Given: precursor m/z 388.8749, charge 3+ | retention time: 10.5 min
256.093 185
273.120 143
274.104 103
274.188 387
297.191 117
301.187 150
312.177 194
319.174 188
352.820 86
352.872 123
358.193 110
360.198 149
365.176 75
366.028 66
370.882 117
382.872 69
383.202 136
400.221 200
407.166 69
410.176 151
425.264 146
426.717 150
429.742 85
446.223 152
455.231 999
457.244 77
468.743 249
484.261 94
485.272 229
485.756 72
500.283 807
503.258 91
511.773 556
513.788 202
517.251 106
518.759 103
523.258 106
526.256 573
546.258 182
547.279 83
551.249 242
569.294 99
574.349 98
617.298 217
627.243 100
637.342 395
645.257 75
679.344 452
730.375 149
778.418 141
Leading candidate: AALGSQHPEVR (0.99)
Modified residues: none
Elemental formula: C49H81N17O16
Calculated monoisotopic mass: 1163.6047 Da
Explained intensity: 45%
Bond coverage: 7 of 10
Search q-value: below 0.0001
Protein match: WD domain G-beta repeat/PBS lyase HEAT-like repeat protein (MXAN_0142, Q1DFZ8)
Location: 428-438
Species: Myxococcus xanthus
Precursor neutral mass: 1163.603 Da
Interpreted peaks: y8++ (455.231); y4+ (500.283); y9++ (511.773); y5+ (637.342); y2+ (274.188); b5+ (400.221); y5++ (319.174); b9++ (446.223); int. GSQH (410.176); y7++ (426.717); int. GSQ (273.120); y6++ (383.202); y9-NH3++ (503.258); p-H2O+++ (382.872)

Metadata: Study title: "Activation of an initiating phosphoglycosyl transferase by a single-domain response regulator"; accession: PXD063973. The origin of the sample is Myxococcus xanthus DK 1622. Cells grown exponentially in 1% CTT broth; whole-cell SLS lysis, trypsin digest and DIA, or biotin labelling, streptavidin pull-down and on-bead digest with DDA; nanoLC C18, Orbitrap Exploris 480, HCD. Proteolysis was carried out with trypsin. Instrument used: Orbitrap Exploris 480. Fragmentation used: HCD.